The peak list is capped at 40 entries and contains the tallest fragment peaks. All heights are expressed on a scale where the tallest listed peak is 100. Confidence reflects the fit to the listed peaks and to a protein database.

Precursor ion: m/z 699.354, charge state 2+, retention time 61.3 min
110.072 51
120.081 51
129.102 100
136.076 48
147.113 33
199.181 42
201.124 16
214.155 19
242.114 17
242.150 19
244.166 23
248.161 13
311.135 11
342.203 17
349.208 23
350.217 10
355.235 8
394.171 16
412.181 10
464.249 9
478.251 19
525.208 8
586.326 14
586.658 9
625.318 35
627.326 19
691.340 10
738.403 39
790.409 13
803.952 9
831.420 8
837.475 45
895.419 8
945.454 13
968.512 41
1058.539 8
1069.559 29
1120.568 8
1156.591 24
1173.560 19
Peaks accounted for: 147.11 -> y1 +K | 248.16 -> y2 +T | 349.21 -> y3 +T | 478.25 -> y4 +E | 625.32 -> y5 +F | 738.40 -> y6 +L | 837.48 -> y7 +V | 968.51 -> y8 +M | 1069.56 -> y9 +T | 1156.59 -> y10 +S | 627.33 -> y11²⁺ +P | 242.11 -> b3 +SGP | 129.10 -> y1-H2O | 311.14 -> b4-H2O | 412.18 -> b5-H2O | 120.08 -> imm. F
Best hit: SGPSTMVLFETTK (confidence 0.99)
Formula: C61H100N14O21S; Monoisotopic mass: 1396.6908 Da; Explained intensity: 56%; Organism: Mus musculus; Precursor neutral mass: 1396.693 Da

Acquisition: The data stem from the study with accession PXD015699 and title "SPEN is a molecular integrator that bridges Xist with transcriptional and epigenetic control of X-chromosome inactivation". Organism(s): Mus musculus. Proteins were digested with trypsin. Data were collected with HCD fragmentation on Q Exactive HF-X.